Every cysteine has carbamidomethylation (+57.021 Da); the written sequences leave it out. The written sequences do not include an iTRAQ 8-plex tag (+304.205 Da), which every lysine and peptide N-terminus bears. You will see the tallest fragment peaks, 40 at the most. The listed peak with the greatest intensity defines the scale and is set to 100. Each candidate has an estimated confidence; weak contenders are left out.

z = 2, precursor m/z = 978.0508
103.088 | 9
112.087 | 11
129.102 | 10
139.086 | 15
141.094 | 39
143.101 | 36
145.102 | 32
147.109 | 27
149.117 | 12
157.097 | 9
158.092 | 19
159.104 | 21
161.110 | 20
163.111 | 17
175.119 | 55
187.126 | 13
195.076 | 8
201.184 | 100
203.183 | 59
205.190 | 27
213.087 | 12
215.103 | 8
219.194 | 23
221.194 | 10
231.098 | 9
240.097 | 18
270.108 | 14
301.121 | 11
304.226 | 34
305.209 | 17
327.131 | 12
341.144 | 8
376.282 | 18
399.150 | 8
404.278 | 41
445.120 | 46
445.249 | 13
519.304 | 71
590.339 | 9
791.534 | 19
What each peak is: y1 +R (175.12); y4 +LAK (791.53); b1 +V (404.28); b2 +D (519.30); b3 +A (590.34); y1-NH3 (158.09); a1 (376.28); Imm-R-NH3 (112.09); intact tag (305.21)
Match: VDATEQTDLAKR (90%)
Modifications: only the fixed ones | Calculated monoisotopic mass: 1954.0945 Da | Mass error: -3.8 ppm | Explained intensity: 28% | Bonds covered: 5 of 11 | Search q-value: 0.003 | Residues whose order the peaks leave open: T4-D8, L9-K11

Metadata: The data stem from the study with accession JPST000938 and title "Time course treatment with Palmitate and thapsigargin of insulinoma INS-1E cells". In terms of species, the sample is from Rattus rattus. Conditions of this sample: material: INS-1E insulinoma cells; strain: INS-1E. Cleavage enzyme: trypsin. Fragmentation by HCD; spectra measured on LTQ Orbitrap Velos.